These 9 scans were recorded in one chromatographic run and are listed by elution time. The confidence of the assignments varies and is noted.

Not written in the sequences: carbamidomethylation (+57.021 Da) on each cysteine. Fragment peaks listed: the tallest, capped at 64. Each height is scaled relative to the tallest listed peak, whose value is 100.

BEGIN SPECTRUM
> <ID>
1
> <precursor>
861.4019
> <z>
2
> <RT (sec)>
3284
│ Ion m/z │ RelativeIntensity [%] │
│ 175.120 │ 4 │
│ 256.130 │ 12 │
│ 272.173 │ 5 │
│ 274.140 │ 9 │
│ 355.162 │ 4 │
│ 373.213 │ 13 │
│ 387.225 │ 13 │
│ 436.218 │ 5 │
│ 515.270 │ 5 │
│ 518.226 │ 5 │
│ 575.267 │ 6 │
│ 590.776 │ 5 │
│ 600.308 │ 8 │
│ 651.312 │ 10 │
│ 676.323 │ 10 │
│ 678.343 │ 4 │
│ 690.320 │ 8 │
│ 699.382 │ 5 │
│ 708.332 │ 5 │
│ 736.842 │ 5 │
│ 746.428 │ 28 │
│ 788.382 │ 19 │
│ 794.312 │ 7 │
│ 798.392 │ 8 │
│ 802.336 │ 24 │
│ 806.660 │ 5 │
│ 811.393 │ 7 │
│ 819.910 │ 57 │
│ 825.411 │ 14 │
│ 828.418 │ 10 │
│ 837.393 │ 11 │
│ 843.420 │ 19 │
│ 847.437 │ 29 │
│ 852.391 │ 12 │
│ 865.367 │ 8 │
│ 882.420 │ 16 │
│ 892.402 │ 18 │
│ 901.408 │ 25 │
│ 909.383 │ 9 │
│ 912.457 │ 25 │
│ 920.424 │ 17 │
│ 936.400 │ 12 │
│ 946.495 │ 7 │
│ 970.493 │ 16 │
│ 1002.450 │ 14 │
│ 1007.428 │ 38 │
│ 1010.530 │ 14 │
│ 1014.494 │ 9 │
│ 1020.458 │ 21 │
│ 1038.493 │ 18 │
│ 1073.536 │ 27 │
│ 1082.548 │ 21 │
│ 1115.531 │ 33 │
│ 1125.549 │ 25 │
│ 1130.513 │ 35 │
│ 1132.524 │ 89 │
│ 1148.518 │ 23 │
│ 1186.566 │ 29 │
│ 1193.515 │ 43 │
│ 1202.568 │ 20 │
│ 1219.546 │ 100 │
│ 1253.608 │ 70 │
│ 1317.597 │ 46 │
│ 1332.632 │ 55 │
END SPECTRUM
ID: (+26)-TSGTYATIVGHSDDGSK
Probability correct: 35%
Competing matches: other [65%]
Peak labels: 274.140: y3-NH3 | 355.162: b4-H2O | 518.226: b5-H2O | 690.320: b7-H2O | 708.332: b7 | 802.336: y8 | 852.391: prec-H2O²⁺ | 901.408: y9 | 1014.494: y10 | 1115.531: y11 | 1186.566: y12 | 1332.632: y13-NH3

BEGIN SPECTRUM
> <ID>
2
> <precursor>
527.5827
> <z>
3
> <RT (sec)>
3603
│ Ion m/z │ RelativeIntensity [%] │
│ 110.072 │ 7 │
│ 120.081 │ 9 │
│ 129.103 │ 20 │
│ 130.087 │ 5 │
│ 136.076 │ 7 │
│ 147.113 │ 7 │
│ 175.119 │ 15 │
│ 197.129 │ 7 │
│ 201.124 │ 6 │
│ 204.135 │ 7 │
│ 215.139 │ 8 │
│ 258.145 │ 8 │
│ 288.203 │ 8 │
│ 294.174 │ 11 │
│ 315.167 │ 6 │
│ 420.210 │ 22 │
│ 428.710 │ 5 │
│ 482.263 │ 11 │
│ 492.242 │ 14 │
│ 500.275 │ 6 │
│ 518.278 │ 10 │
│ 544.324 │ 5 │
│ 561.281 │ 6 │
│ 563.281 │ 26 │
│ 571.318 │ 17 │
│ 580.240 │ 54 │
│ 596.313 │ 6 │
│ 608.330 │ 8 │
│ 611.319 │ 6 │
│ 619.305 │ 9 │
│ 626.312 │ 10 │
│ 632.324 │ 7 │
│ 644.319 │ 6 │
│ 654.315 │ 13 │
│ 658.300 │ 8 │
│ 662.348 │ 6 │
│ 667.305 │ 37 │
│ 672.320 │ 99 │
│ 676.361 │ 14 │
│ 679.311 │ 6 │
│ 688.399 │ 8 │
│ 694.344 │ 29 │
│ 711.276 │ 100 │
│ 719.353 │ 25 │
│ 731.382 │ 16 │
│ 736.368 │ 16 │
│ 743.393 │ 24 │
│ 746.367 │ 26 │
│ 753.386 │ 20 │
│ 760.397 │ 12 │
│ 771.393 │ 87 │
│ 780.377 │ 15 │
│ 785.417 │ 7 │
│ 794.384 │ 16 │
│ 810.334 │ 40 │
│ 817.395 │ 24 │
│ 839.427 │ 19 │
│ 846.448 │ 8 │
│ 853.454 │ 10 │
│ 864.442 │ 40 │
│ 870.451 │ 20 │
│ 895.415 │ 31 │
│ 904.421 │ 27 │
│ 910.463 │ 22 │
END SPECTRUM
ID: KEEIGDVVMCSEGK
Probability correct: 99%
Peak labels: 129.103: y1-H2O | 130.087: y1-NH3 | 147.113: y1 | 204.135: y2 | 258.145: b2 | 315.167: y3-H2O | 420.210: y4 | 482.263: b4-H2O | 492.242: b9-H2O²⁺ | 500.275: b4 | 580.240: y5 | 654.315: b6-H2O | 672.320: b6 | 711.276: y6 | 743.393: a7 | 753.386: b7-H2O | 771.393: b7 | 810.334: y7 | 870.451: b8

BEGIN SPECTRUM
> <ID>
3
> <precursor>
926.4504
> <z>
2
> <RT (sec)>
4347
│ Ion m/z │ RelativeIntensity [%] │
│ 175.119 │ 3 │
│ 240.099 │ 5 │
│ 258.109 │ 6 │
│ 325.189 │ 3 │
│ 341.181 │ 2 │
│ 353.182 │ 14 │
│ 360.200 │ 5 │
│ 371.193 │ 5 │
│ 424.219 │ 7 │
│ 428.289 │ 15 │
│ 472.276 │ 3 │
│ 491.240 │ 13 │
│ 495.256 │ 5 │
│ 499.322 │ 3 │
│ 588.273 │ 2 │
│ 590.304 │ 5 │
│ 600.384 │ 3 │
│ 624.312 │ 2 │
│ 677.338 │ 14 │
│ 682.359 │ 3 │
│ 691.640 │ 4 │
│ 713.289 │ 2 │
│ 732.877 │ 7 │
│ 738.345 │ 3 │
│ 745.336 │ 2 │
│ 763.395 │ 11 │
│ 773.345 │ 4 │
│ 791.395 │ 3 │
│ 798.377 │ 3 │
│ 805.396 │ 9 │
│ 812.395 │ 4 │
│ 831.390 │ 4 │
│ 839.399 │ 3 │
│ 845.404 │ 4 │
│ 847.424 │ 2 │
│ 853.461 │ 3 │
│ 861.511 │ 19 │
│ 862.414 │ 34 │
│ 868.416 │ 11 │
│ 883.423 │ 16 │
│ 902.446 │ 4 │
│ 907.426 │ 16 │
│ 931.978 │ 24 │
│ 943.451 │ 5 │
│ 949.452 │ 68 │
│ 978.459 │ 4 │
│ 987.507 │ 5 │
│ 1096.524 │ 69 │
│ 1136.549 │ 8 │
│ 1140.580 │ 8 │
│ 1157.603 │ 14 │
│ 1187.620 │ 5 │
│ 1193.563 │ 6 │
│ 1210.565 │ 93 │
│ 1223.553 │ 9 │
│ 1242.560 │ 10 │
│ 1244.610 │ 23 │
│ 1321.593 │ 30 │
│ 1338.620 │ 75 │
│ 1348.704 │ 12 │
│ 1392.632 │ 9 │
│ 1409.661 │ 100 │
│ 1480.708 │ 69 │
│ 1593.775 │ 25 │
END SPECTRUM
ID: EQLAAQNFSGQSVMGQR selected as M+1
Probability correct: 99%
Peak labels: 175.119: y1 | 240.099: b2-H2O | 258.109: b2 | 353.182: b3-H2O | 360.200: y3 | 371.193: b3 | 424.219: b4-H2O | 491.240: y4 | 495.256: b5-H2O | 590.304: y5 | 677.338: y6 | 738.345: b7-NH3 | 805.396: y7 | 845.404: y8-NH3 | 862.414: y8 | 902.446: b8 | 949.452: y9 | 1096.524: y10 | 1210.565: y11 | 1321.593: y12-NH3 | 1338.620: y12 | 1392.632: y13-NH3 | 1409.661: y13 | 1480.708: y14 | 1593.775: y15

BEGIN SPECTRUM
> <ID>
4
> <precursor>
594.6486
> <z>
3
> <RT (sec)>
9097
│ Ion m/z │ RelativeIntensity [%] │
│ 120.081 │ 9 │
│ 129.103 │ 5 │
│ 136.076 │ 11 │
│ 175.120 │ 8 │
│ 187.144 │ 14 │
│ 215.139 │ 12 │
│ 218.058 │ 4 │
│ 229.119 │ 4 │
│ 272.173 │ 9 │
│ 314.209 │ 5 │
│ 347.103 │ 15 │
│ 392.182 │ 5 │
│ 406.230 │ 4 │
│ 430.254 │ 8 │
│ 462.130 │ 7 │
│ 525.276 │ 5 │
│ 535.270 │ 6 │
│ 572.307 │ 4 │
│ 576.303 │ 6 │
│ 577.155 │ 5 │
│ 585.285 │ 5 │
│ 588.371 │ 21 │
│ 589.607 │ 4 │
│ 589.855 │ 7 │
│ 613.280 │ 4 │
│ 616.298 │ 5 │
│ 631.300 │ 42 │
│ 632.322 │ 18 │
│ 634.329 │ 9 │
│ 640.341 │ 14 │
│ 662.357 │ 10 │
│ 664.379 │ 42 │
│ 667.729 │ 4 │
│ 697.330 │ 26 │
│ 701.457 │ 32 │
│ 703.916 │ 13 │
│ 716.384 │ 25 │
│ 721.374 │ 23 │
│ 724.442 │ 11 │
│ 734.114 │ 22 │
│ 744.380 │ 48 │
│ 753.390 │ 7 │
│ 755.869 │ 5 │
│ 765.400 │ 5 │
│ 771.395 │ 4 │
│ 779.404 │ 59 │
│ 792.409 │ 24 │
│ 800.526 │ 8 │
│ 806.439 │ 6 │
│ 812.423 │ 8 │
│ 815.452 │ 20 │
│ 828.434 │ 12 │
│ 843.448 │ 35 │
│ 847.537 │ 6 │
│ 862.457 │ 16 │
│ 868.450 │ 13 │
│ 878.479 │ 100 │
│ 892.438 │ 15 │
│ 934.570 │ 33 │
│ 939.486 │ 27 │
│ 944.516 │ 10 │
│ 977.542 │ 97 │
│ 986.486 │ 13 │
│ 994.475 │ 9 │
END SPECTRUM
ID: RGQAW(diox)IVFASVESATK
Probability correct: 85%
Competing matches: other [15%]
Peak labels: 120.081: imm F | 129.103: y1-H2O | 406.230: y4 | 535.270: y5 | 613.280: b5-H2O | 631.300: b5 | 716.384: a6 | 721.374: y7 | 744.380: b6 | 792.409: y8 | 815.452: a7 | 843.448: b7 | 939.486: y9

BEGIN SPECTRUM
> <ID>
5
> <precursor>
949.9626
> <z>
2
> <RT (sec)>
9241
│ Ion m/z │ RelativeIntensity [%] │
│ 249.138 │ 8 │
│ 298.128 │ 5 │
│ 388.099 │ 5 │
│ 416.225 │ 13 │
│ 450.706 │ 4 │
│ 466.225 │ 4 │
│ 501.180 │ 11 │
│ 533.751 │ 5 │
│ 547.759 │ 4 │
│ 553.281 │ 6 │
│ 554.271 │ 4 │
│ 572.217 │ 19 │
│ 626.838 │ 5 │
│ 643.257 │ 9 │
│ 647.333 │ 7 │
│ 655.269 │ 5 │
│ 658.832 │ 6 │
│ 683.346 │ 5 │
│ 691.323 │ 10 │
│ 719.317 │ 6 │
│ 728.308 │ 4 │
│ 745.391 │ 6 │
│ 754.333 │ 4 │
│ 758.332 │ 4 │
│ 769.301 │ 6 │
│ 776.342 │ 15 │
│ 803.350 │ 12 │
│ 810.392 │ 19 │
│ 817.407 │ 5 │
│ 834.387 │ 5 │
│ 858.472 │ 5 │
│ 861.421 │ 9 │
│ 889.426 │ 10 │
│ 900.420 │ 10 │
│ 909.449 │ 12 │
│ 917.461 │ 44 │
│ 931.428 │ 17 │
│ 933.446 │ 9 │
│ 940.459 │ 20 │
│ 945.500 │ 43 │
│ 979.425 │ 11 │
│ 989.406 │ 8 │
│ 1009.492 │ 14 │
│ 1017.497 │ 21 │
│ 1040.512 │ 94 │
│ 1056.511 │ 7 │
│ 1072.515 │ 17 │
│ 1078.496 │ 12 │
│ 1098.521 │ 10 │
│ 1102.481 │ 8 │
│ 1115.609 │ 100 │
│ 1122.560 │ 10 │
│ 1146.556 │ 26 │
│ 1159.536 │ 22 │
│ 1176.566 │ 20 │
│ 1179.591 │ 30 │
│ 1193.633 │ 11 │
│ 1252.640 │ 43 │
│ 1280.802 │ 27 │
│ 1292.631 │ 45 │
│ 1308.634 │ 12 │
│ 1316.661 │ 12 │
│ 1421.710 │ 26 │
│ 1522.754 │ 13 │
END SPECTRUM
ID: TFADFHGISIESSM(ox)LAR selected as M+1
Probability correct: 60%
Competing matches: other [40%]
Peak labels: 553.281: y10-NH3²⁺ | 626.838: y12-CH4SO²⁺ | 658.832: y12²⁺ | 719.317: b6 | 758.332: b7-H2O | 776.342: b7 | 861.421: a8 | 889.426: b8 | 917.461: prec-CH4SO²⁺ | 940.459: prec-H2O²⁺ | 945.500: y9-CH4SO | 1009.492: y9 | 1115.609: y11-CH4SO | 1122.560: y10 | 1179.591: y11 | 1316.661: y12

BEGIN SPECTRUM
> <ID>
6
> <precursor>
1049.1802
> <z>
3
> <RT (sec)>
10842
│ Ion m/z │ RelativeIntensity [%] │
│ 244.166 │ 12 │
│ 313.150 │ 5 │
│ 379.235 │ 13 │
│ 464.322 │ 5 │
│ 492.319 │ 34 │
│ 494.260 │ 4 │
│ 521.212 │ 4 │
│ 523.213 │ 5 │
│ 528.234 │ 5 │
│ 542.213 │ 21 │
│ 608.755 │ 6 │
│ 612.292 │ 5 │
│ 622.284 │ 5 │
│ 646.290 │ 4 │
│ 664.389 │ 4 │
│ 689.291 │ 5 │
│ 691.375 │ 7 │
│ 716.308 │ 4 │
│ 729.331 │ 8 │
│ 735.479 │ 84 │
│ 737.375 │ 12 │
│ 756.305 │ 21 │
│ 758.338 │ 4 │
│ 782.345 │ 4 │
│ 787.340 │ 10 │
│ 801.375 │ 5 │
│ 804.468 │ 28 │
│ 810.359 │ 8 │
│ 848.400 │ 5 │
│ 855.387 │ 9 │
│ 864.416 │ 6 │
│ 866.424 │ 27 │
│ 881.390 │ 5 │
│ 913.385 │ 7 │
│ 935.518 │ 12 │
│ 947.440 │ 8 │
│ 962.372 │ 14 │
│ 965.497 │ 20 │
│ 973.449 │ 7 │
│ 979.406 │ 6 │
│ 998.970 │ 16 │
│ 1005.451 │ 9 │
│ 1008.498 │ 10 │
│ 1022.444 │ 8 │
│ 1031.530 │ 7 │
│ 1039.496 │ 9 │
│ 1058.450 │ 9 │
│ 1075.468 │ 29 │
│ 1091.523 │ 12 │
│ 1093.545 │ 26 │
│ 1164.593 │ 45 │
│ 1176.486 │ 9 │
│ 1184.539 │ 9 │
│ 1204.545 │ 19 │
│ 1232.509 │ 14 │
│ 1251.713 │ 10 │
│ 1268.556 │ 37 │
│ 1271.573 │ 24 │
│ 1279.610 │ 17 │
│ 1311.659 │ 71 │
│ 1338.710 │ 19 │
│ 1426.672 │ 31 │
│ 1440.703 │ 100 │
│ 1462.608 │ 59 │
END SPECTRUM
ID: AAGNDACSSGALTGAAEQATSGFPSQPPALIPK selected as M+3
Probability correct: 55%
Competing matches: other [45%]
Peak labels: 244.166: y2 | 735.479: y7 | 962.372: b11 | 1075.468: b12 | 1176.486: b13 | 1251.713: y12

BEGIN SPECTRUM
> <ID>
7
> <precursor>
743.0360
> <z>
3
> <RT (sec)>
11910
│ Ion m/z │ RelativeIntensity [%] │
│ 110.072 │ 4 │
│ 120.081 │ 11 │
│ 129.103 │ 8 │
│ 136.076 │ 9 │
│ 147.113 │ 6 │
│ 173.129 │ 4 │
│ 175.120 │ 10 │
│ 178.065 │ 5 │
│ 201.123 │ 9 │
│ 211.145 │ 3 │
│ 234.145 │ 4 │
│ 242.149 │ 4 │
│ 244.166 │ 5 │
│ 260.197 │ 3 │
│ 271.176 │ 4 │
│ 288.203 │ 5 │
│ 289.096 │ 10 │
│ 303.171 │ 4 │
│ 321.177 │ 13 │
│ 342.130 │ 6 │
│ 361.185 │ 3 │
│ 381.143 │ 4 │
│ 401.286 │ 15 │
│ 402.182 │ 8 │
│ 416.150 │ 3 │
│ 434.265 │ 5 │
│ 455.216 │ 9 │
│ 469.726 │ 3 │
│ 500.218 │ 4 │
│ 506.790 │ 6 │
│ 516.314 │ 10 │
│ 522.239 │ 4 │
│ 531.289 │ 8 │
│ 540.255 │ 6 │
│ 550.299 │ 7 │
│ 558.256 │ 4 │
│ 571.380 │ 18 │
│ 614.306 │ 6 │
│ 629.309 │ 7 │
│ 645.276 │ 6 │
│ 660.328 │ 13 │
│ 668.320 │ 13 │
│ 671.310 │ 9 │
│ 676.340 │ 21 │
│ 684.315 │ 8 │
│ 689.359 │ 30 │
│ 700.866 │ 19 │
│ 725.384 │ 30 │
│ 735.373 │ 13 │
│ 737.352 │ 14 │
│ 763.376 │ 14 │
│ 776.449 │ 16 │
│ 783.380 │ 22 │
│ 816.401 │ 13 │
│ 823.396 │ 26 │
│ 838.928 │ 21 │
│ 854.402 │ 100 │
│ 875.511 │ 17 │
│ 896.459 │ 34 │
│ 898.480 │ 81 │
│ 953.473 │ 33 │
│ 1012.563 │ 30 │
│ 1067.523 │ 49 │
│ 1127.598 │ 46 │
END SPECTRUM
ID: CQLM(ox)LYCLDHVQTLISSK selected as M+2
Probability correct: 99%
Peak labels: 110.072: imm H | 129.103: y1-H2O | 136.076: imm Y | 147.113: y1 | 234.145: y2 | 289.096: b2 | 303.171: y3-H2O | 321.177: y3 | 402.182: b3 | 434.265: y4 | 506.790: y9²⁺ | 645.276: b5-NH3 | 700.866: y12²⁺ | 776.449: y7 | 838.928: y14²⁺ | 875.511: y8 | 1012.563: y9 | 1127.598: y10

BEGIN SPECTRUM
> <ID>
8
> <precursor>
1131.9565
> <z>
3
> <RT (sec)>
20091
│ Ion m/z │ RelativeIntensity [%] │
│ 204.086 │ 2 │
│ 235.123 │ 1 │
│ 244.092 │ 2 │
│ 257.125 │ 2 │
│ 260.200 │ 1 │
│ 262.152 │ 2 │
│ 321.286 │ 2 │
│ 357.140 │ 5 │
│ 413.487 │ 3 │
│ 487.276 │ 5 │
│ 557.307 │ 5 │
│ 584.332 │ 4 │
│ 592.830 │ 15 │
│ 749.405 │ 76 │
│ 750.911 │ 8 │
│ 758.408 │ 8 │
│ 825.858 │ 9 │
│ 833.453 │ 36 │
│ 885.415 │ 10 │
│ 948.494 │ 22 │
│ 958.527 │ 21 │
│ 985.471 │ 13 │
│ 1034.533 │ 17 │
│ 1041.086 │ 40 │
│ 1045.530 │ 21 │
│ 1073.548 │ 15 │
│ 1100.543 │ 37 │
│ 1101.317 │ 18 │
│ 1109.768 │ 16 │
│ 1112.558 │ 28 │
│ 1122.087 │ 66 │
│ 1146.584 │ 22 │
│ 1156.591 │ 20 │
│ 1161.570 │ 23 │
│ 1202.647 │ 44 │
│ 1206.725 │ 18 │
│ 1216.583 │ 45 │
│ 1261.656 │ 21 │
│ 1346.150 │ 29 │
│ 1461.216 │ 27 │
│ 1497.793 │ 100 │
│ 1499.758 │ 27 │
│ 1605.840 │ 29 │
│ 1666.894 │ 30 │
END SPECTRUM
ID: none found

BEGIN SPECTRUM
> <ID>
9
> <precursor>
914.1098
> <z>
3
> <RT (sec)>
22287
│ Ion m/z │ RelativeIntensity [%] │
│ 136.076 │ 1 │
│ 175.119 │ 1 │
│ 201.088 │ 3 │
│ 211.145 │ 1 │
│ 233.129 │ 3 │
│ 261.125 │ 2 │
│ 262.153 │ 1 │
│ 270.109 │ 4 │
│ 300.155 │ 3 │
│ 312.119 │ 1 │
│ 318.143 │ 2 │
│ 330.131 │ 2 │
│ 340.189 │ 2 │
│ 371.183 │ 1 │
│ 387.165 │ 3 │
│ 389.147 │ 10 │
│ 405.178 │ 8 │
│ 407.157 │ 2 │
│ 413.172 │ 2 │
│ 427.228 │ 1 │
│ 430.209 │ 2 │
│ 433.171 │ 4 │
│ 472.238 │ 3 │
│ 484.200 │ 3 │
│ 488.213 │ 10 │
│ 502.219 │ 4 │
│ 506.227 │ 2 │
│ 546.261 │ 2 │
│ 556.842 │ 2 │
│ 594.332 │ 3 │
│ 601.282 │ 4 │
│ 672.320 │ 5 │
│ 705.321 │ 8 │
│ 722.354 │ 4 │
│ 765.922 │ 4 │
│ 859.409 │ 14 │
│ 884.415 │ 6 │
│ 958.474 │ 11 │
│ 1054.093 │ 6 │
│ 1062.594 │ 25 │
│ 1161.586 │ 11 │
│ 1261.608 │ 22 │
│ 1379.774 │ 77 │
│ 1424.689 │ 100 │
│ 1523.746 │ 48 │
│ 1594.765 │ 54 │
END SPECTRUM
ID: DGPYITAEEAVAVYTTTVHW(diox)LESR
Probability correct: 85%
Competing matches: other [15%]
Peak labels: 136.076: imm Y | 175.119: y1 | 201.088: internal-AE | 233.129: internal-PY-CO | 261.125: internal-PY | 262.153: y2 | 270.109: b3 | 300.155: internal-EAV | 312.119: internal-AEE-H2O | 330.131: internal-AEE | 405.178: a4 | 430.209: y6²⁺ | 433.171: b4 | 546.261: b5 | 705.321: y5-NH3 | 722.354: y5 | 859.409: y6 | 958.474: y7 | 1261.608: y10 | 1424.689: y11 | 1523.746: y12 | 1594.765: y13

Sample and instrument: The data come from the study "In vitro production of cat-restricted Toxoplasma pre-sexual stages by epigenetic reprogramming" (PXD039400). The study covers Homo sapiens and Toxoplasma gondii RH. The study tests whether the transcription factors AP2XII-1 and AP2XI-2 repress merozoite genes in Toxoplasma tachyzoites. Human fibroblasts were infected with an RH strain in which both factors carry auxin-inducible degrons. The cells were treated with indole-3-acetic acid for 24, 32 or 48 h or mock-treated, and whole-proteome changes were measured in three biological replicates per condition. Sample details: strain: RH AP2XII-1 mAID / AP2XI-2 mAID; material: infected human foreskin fibroblast cells; genotype: AP2XII-1 and AP2XI-2 conditional double knockdown (auxin-inducible degron); treatment: indole-3-acetic acid (AP2 depletion); time: 48 h; medium: DMEM with 10% fetal bovine serum. Digest: trypsin. For these measurements the instrument was Q Exactive HF.